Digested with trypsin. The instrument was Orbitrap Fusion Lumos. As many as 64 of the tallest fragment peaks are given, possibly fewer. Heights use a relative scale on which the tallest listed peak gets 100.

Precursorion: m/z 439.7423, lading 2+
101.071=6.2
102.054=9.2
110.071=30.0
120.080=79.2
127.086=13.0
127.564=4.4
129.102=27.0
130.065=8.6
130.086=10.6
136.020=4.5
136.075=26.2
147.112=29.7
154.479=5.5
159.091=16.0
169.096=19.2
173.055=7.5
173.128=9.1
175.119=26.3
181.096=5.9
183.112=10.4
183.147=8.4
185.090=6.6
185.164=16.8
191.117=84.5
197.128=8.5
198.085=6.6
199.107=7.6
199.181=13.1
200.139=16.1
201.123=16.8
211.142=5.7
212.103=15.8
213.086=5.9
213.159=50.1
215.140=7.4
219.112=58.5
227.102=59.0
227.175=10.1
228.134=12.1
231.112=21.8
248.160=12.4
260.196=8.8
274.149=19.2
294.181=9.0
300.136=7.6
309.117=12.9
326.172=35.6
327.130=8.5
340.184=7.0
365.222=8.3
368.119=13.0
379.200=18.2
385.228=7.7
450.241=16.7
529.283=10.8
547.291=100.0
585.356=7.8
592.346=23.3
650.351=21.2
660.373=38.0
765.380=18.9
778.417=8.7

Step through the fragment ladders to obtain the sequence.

Since the precursor at m/z 439.7423 has charge 2+, its neutral mass is 877.470 Da.

y series (read from the C-terminus; start 19.018, water plus a proton):
y1 147.112: +128.094 = K
y2 248.160: +101.048 = T
y3 379.200: +131.040 = M
y4 450.241: +71.041 = A
y5 547.291: +97.050 = P
y6 660.373: +113.082 = L/I
From the final y ion to the whole peptide (MH+): 218.10 = perhaps A + F (order unknown)

Reading, N- to C-terminus: <218.10>LPAMTK (unresolved stretches are given as masses). L is written for L/I.

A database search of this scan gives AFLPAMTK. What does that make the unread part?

AF weighs 218.106, for the gap of 218.10.
Whole peptide: calculated 877.473 Da, measured 877.470.

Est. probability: 99%
Annotated peaks: 147.112 -> y(1); 248.160 -> y(2); 379.200 -> y(3); 450.241 -> y(4); 547.291 -> y(5); 274.149 -> y(5)^2; 660.373 -> y(6); 219.112 -> b(2); 129.102 -> y(1)-H2O; 130.086 -> y(1)-NH3; 529.283 -> y(5)-H2O; 191.117 -> a(2); 169.096 -> internal PA; 183.147 -> internal LP-CO; 211.142 -> internal LP; 300.136 -> internal PAM; 120.080 -> F immonium